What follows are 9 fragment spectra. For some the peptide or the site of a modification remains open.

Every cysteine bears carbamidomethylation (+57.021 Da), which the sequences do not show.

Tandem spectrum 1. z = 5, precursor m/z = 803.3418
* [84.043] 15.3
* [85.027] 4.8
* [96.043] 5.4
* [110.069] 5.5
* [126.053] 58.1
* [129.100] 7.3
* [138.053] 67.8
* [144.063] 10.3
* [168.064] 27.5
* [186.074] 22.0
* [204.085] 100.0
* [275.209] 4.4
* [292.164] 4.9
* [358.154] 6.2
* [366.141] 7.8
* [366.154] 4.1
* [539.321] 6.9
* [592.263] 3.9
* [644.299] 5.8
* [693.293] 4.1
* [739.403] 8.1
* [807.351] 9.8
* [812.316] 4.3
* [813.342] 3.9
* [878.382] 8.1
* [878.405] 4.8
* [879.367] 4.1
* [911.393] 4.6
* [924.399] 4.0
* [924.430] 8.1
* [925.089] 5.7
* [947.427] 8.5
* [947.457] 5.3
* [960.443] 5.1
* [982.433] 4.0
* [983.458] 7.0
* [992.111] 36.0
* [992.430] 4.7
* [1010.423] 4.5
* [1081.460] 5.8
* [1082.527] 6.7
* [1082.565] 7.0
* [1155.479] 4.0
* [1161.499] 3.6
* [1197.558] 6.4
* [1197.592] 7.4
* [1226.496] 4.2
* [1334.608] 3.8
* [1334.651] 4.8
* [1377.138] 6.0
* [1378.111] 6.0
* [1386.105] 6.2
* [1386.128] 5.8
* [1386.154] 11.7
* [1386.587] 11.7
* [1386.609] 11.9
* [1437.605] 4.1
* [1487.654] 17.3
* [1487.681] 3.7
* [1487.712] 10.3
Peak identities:
m/z 204.09: ox HexNAc
m/z 138.05: ox HexNAc fragment
m/z 992.11: Y1³⁺
m/z 168.06: ox HexNAc-2H2O
m/z 186.07: ox HexNAc-H2O
m/z 1487.65: Y1²⁺
m/z 84.04: E-H2O immonium
m/z 144.06: ox HexNAc fragment
m/z 807.35: b7
m/z 947.43: y16²⁺
m/z 739.40: y6
m/z 878.38: b8
m/z 366.14: ox HexHexNAc
m/z 983.46: y8
m/z 539.32: y4
m/z 1082.53: y9
m/z 1197.56: y10
m/z 1386.11: Y0²⁺
m/z 358.15: int(YGH)
m/z 110.07: H immonium
m/z 292.16: int(YK)
m/z 275.21: y2
m/z 1437.61: b13
m/z 924.40: Y0³⁺
m/z 1334.61: y11
m/z 1161.50: b11
Interpretation: NATYGHYAPGEEFHDVEDAETYKK, glycosylated (about 1241 Da of glycan, composition uncertain) (high)

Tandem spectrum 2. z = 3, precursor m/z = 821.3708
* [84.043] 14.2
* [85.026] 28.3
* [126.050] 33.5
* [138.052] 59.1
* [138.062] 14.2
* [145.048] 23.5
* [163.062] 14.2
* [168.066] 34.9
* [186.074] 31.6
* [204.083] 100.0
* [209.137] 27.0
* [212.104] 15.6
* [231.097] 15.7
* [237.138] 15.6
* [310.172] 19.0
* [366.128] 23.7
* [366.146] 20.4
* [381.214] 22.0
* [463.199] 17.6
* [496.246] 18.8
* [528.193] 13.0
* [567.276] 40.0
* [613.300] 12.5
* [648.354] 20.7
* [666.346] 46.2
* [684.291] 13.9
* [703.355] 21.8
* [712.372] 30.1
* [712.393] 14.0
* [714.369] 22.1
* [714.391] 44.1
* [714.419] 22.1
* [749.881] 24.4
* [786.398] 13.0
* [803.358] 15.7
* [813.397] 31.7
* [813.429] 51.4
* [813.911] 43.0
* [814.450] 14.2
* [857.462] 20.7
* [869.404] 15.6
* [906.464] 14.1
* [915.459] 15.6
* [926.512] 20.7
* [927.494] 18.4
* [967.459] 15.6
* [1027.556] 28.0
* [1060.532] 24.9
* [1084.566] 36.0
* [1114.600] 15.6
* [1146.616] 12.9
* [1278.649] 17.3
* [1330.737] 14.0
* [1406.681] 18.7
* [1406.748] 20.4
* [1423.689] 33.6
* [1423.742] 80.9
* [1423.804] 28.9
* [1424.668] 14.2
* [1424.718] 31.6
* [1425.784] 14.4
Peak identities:
m/z 204.08: ox HexNAc
m/z 1423.74: Y0
m/z 813.43: y7
m/z 666.35: y6
m/z 813.91: Y1²⁺
m/z 567.28: y5
m/z 1084.57: y10
m/z 168.07: ox HexNAc-2H2O
m/z 186.07: ox HexNAc-H2O
m/z 712.37: Y0²⁺
m/z 1027.56: y9
m/z 381.21: y3
m/z 926.51: y8
m/z 857.46: b9
m/z 366.15: ox HexHexNAc
m/z 310.17: y2
m/z 496.25: y4
m/z 1278.65: y12-NH3
m/z 915.46: Y2²⁺
m/z 212.10: int(PN)
m/z 528.19: ox Hex2HexNAc
Interpretation: AGPNGTLFVADAYK carrying about 1038 Da of N-glycan of unsettled composition (high)

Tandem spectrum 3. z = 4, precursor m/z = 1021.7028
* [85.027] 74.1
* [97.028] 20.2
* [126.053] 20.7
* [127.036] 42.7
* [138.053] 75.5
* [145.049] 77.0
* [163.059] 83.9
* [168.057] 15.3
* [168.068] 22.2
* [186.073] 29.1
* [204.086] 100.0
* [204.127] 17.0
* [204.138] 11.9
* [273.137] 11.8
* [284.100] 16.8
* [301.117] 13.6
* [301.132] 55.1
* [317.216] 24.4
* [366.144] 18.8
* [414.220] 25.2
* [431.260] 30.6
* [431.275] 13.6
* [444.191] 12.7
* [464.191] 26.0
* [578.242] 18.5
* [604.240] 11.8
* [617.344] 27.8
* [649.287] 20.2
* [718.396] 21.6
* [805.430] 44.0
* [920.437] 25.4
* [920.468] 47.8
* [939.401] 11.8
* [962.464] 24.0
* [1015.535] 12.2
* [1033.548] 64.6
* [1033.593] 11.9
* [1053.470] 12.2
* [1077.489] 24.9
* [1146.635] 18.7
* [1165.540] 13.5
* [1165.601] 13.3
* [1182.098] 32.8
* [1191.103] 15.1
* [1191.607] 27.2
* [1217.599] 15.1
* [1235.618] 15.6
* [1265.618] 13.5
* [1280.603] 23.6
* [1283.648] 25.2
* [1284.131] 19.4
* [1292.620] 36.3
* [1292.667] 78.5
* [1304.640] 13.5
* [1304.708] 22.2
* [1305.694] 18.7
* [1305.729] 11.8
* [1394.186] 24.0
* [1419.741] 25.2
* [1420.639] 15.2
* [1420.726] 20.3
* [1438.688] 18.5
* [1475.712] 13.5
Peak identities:
m/z 204.09: ox HexNAc
m/z 138.05: ox HexNAc fragment
m/z 1033.55: y9
m/z 301.13: b2
m/z 805.43: y7
m/z 1292.62: Y1²⁺
m/z 431.26: y4
m/z 186.07: ox HexNAc-H2O
m/z 617.34: y5
m/z 1191.61: Y0²⁺ 13C
m/z 464.19: b3
m/z 920.44: y8
m/z 414.22: int(WNL)
m/z 1077.49: b9
m/z 317.22: y3
m/z 1394.19: Y2²⁺
m/z 962.46: b8
m/z 168.07: ox HexNAc-2H2O
m/z 1304.71: y12
m/z 718.40: y6
m/z 366.14: ox HexHexNAc
m/z 1146.64: y10
m/z 578.24: b4
m/z 1191.10: Y0²⁺
m/z 1015.54: y9-H2O
m/z 204.14: y2
m/z 273.14: a2
Interpretation: YHYNASLLDGTLLDSTWNLGK with an N-glycan of about 1703 Da, composition not settled (high)

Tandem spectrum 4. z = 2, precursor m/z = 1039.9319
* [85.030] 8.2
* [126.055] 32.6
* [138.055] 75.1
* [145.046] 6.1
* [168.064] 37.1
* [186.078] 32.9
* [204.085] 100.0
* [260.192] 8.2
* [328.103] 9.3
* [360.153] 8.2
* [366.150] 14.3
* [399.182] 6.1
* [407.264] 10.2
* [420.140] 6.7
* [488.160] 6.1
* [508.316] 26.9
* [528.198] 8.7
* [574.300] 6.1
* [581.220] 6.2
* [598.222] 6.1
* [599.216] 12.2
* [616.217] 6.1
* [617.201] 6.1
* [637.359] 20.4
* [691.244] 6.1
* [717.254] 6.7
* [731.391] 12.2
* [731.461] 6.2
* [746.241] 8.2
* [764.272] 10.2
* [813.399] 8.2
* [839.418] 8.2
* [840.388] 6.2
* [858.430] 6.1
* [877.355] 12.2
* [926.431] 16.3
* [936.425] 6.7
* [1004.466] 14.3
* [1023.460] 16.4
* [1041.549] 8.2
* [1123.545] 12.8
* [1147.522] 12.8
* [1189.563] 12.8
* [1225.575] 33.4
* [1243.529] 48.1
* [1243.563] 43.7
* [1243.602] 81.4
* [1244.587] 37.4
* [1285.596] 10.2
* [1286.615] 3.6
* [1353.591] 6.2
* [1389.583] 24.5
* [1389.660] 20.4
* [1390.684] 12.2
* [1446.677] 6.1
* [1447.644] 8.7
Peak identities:
m/z 204.09: ox HexNAc
m/z 138.06: ox HexNAc fragment
m/z 1243.56: Y1
m/z 168.06: ox HexNAc-2H2O
m/z 186.08: ox HexNAc-H2O
m/z 508.32: y4
m/z 637.36: y5
m/z 926.43: y8
m/z 877.36: b8-NH3
m/z 407.26: y3
m/z 764.27: b7-NH3
m/z 528.20: ox Hex2HexNAc
m/z 260.19: y2
m/z 839.42: y7
m/z 616.22: b6-H2O
m/z 617.20: b6-NH3
m/z 1446.68: Y2
Interpretation: NSSDETFLK plus an N-glycan near 1038 Da; its composition is open (high)

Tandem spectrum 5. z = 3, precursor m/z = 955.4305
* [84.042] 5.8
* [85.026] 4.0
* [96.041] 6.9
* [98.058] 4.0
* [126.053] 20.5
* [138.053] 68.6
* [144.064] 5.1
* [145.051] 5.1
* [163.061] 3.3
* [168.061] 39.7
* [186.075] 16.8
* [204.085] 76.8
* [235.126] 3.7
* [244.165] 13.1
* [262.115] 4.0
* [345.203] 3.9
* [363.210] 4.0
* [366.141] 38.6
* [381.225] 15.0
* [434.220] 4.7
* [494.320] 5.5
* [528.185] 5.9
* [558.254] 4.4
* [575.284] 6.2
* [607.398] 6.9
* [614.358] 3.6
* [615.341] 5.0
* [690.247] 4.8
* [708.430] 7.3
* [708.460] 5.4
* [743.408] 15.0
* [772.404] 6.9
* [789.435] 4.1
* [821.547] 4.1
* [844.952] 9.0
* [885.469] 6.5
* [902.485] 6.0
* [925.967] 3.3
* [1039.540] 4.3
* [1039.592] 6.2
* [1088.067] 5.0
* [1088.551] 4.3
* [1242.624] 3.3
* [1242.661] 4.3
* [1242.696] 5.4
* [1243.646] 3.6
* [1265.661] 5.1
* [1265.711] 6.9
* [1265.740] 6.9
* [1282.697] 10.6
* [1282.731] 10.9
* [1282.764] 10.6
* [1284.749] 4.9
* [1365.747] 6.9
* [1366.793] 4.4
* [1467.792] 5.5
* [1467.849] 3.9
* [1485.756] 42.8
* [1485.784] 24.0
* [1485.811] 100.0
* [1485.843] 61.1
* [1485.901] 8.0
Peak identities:
m/z 204.09: ox HexNAc
m/z 138.05: ox HexNAc fragment
m/z 366.14: ox HexHexNAc
m/z 1485.78: Y1
m/z 186.08: ox HexNAc-H2O
m/z 381.23: y3
m/z 743.41: Y1²⁺
m/z 244.17: y2
m/z 1282.73: Y0
m/z 844.95: Y2²⁺
m/z 708.43: y6
m/z 607.40: y5
m/z 885.47: b8-NH3
m/z 575.28: b5
m/z 902.49: b8
m/z 528.19: ox Hex2HexNAc
m/z 144.06: ox HexNAc fragment
m/z 558.25: b5-NH3
m/z 1039.54: b9
m/z 363.21: y3-H2O
m/z 925.97: Y3²⁺
Interpretation: AEFN(HexNAc3Hex6)ITLIHPK (high)
Organism: Homo sapiens

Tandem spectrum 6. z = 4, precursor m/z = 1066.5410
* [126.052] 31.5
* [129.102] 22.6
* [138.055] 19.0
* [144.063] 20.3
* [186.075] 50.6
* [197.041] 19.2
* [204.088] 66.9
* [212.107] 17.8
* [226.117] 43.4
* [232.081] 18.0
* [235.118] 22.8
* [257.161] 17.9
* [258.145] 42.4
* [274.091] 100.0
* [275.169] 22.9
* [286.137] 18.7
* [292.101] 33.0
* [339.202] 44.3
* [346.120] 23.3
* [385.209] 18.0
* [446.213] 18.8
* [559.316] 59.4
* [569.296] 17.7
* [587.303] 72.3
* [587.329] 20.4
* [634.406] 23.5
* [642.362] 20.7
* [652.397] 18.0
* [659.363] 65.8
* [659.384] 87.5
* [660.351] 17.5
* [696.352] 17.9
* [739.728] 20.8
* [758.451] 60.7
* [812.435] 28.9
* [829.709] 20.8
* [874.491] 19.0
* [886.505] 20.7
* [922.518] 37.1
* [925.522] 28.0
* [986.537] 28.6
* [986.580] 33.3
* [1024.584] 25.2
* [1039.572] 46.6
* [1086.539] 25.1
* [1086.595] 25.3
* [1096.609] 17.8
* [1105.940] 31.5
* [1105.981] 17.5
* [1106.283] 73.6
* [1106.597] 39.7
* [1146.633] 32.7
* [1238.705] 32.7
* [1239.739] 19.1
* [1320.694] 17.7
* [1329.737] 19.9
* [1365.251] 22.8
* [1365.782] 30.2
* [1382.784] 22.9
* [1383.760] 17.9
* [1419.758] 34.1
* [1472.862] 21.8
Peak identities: -
Interpretation: no confident match

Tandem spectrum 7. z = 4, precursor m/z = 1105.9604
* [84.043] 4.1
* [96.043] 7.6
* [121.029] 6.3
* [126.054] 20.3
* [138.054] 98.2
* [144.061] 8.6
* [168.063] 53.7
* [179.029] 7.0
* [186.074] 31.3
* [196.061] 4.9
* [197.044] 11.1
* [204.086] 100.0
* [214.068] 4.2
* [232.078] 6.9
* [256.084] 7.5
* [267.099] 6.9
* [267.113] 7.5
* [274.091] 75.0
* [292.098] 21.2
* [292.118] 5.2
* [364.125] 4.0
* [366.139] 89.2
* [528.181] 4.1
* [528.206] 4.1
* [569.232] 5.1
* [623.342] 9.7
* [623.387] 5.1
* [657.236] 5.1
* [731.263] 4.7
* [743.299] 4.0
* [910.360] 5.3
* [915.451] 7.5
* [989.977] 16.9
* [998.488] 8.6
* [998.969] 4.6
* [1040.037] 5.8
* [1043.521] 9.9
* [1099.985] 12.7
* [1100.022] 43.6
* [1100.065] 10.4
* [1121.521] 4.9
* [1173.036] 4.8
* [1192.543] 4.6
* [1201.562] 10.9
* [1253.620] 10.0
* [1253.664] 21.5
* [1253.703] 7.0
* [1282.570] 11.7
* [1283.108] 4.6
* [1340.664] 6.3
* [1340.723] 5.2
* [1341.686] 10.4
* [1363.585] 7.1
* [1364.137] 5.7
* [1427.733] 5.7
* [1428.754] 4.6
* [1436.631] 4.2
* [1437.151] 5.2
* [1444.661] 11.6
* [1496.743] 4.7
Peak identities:
m/z 204.09: ox HexNAc
m/z 138.05: ox HexNAc fragment
m/z 366.14: ox HexHexNAc
m/z 274.09: ox NeuAc-H2O
m/z 168.06: ox HexNAc-2H2O
m/z 1100.02: Y1²⁺
m/z 186.07: ox HexNAc-H2O
m/z 1253.66: y10
m/z 292.10: ox NeuAc
m/z 1282.57: Y3²⁺
m/z 1444.66: Y5²⁺
m/z 1201.56: Y2²⁺
m/z 1043.52: y8
m/z 623.34: y5
m/z 998.49: Y0²⁺
m/z 267.11: b2
m/z 915.45: y7
m/z 1363.59: Y4²⁺
m/z 1340.66: y11
m/z 1427.73: y12
m/z 569.23: b5
m/z 657.24: ox HexHexNAcNeuAc
m/z 1173.04: Y1+Fuc²⁺
m/z 1496.74: y13-H2O
m/z 743.30: b7
m/z 364.13: b3-NH3
Interpretation: HENTSSSPIQYEFSLTR, glycosylated (about 2425 Da of glycan, composition uncertain) (high)

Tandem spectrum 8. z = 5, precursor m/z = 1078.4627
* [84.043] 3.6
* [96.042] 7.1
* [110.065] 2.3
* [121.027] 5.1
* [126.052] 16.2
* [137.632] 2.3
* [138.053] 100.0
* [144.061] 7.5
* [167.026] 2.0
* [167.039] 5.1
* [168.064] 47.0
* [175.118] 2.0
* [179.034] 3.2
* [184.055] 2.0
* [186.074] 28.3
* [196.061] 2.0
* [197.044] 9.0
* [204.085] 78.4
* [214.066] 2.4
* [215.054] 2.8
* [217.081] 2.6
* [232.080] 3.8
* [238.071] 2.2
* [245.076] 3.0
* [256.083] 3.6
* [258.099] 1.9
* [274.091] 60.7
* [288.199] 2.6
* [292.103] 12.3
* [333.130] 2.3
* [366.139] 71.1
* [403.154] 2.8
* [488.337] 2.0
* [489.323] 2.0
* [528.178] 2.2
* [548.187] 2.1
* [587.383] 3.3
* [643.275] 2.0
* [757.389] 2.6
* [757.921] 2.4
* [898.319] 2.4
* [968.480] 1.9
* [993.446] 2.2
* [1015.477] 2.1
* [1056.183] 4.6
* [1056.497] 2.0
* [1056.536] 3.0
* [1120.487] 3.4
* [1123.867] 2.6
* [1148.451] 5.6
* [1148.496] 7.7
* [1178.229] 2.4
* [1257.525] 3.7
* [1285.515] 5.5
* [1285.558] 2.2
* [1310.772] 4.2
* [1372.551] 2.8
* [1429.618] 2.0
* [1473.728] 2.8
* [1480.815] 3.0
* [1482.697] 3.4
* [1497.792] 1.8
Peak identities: -
Interpretation: unidentified

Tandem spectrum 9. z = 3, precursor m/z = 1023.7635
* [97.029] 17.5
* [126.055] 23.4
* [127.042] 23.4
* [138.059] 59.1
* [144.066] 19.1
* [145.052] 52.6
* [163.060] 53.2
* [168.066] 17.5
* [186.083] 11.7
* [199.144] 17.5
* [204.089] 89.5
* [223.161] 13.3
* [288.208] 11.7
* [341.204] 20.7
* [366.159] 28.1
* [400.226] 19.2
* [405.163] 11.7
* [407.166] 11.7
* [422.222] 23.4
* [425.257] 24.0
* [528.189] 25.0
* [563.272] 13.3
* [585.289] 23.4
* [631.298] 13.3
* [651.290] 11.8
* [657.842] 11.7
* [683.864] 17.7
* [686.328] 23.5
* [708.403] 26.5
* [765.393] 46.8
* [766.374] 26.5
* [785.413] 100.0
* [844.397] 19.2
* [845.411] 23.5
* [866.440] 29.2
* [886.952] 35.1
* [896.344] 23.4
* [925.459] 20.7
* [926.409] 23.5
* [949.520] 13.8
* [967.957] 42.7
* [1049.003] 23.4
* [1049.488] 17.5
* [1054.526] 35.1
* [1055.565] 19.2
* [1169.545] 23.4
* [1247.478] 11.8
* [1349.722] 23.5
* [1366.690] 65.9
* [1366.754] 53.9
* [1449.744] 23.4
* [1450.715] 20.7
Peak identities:
m/z 204.09: ox HexNAc
m/z 1366.69: Y0
m/z 765.39: y7
m/z 967.96: Y3²⁺
m/z 886.95: Y2²⁺
m/z 1054.53: y10
m/z 866.44: y8
m/z 528.19: ox Hex2HexNAc
m/z 425.26: y3
m/z 585.29: b6-NH3
m/z 1049.00: Y4²⁺
m/z 400.23: b4
m/z 144.07: ox HexNAc fragment
m/z 683.86: Y0²⁺
m/z 168.07: ox HexNAc-2H2O
m/z 199.14: b2
m/z 288.21: y2
Interpretation: VVN(HexNAc2Hex8)STTGPGEHLR (high)
Organism: Homo sapiens

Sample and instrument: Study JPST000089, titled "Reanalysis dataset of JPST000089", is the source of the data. The sample material stems from Homo sapiens. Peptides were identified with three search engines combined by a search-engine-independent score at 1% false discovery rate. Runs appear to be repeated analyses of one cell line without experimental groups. Proteins were proteolysed with trypsin. The experiment used TripleTOF 5600 as its mass spectrometer.